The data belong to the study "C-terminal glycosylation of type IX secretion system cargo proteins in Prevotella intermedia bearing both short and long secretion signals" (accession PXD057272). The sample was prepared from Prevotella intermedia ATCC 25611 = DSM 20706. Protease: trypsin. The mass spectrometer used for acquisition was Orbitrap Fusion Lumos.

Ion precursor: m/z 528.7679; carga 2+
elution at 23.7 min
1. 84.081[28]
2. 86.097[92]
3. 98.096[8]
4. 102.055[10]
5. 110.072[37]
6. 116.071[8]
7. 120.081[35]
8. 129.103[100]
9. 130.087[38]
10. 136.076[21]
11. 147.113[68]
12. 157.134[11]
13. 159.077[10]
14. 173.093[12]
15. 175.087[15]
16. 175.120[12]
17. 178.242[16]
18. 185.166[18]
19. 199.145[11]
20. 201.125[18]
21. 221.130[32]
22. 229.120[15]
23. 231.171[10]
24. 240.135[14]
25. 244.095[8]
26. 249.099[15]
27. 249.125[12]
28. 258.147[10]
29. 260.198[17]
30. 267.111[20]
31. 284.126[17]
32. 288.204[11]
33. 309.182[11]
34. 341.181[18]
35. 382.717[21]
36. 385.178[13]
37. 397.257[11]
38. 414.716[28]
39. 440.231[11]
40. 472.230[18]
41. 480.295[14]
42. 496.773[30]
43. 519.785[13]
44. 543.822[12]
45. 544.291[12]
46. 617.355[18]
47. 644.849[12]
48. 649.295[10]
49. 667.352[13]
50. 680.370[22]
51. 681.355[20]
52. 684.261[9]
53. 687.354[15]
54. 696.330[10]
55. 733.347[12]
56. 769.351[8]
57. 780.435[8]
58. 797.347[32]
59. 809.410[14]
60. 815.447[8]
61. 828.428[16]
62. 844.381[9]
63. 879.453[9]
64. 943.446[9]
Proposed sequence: LDFHM[Oxidation]HIK, probability 99%
Mods: oxidation on M5; Error: -0.9 ppm; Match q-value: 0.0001; Measured neutral mass: 1055.521 Da
Matched peaks:
- 84.081: imm. K-NH3
- 86.097: imm. L/I
- 110.072: imm. H
- 120.081: imm. F
- 129.103: y1-H2O
- 130.087: y1-NH3
- 147.113: y1
- 201.125: a2
- 229.120: b2
- 260.198: y2
- 309.182: y5-CH4SO²⁺
- 341.181: y5²⁺
- 382.717: y6-CH4SO²⁺
- 397.257: y3
- 414.716: y6²⁺
- 440.231: y7-CH4SO²⁺
- 472.230: y7²⁺
- 480.295: y4-CH4SO
- 496.773: precursor-CH4SO²⁺
- 544.291: y4
- 617.355: y5-CH4SO
- 681.355: y5
- 733.347: b6-CH4SO
- 769.351: a6
- 797.347: b6
- 828.428: y6
- 879.453: y7-CH4SO
- 943.446: y7